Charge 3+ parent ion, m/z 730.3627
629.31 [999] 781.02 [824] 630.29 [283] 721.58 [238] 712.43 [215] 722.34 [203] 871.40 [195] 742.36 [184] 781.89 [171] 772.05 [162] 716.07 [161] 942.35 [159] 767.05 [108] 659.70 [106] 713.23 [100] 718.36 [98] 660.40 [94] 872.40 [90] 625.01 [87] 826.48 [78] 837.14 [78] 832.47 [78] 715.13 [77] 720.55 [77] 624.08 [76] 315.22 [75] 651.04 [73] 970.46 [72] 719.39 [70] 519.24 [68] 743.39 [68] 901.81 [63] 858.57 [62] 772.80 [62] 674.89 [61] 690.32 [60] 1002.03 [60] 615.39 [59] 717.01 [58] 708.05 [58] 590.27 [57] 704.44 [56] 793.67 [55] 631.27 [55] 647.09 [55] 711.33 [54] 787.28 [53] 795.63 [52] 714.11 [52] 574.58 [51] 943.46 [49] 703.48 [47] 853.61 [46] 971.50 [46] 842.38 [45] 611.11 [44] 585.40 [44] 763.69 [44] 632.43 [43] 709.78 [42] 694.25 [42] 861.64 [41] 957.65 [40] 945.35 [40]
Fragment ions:
629.31 y5
742.36 y6 +L
871.40 y7 +E
942.35 y8 +A
1002.03 y17^2
659.70 b12^2
781.02 b14^2 +EL
772.05 b14-H2O^2 or y13-NH3^2
743.39 y6+i
872.40 y7+i
943.46 y8+i
Candidate: GENSELVKDQFAELPEEVR, probability 0.99
Modifications: none
Formula: C94H149N25O35
Explained intensity: 41%
Bond coverage: 5 of 18

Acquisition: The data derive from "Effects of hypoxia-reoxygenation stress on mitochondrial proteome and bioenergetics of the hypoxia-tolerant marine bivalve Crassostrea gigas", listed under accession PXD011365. The sample analysed here came from Magallana gigas. The sample: material: gill mitochondria; extract: phosphoprotein-enriched mitochondrial proteins. The sample was digested using trypsin. MS2 resolution: low (0.5 m/z tolerance).